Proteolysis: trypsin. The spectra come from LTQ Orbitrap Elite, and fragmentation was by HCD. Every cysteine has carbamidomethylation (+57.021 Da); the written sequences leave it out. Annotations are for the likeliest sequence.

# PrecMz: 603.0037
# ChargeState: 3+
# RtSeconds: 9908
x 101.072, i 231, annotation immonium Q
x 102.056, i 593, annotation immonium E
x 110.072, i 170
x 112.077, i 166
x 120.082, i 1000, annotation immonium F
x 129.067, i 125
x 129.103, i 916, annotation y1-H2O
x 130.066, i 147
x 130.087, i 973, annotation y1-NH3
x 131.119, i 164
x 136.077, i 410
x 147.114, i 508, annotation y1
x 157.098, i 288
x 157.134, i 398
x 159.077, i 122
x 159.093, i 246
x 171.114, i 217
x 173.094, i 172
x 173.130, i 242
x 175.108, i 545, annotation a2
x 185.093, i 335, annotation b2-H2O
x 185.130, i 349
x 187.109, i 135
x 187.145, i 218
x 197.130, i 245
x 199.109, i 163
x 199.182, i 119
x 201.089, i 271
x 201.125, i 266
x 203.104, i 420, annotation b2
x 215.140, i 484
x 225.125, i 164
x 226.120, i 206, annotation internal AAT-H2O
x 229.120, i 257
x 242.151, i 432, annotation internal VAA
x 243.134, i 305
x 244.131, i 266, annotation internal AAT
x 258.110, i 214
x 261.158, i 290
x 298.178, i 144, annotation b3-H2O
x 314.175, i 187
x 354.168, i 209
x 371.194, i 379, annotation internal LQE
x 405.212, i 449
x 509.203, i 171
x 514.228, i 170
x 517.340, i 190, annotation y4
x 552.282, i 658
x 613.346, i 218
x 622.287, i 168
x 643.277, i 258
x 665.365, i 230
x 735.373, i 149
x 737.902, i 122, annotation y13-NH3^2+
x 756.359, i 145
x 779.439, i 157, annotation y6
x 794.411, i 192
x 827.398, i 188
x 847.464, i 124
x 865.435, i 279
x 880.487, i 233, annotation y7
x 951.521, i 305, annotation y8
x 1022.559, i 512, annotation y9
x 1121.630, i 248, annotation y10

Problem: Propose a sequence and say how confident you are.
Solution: TTLQELVAATFDKLEK, probability 99%
Another precursor seems to contribute: LAPTWEELAEIFGSNK (3+, m/z 602.31): 185.13 (b2) | 261.16 (y2) | 405.21 (y4) | 552.28 (y5) | 665.37 (y6) | 794.41 (y7) | 827.40 (b7)